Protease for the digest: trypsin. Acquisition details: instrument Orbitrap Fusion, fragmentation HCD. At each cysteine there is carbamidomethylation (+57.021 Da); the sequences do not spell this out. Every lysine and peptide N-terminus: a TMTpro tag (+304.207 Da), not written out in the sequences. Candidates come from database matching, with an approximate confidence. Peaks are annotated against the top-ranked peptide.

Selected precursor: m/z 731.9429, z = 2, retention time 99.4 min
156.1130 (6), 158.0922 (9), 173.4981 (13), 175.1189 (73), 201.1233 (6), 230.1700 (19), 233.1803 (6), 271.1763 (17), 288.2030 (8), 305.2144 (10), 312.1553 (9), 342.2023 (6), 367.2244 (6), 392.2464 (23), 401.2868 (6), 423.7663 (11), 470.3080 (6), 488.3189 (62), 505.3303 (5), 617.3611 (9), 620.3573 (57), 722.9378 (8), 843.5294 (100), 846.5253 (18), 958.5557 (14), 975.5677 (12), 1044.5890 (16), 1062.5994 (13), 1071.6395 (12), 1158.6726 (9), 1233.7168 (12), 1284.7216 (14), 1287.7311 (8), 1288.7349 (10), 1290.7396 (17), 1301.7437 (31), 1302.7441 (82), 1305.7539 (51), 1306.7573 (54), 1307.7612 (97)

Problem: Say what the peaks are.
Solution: 175.1189 (y1); 288.2030 (y2); 401.2868 (y3); 488.3189 (y4); 617.3611 (y5); 843.5294 (y7); 958.5557 (y8); 1071.6395 (y9); 392.2464 (b1); 505.3303 (b2); 620.3573 (b3); 846.5253 (b5); 975.5677 (b6); 1062.5994 (b7); 158.0922 (y1-17); 271.1763 (y2-17); 470.3080 (y4-18); 1044.5890 (b7-18); 722.9378 (p-18^2); 201.1233 (int. SL); 342.2023 (int. LDL); 305.2144 (intact tag)

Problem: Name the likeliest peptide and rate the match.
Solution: SLDLIESLLR - almost certain, 99%

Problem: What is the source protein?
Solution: CCR4-NOT transcription complex, subunit 1 (Cnot1, G3V7M0), residues 450 to 459; the same sequence is also encoded elsewhere (other genes: 1).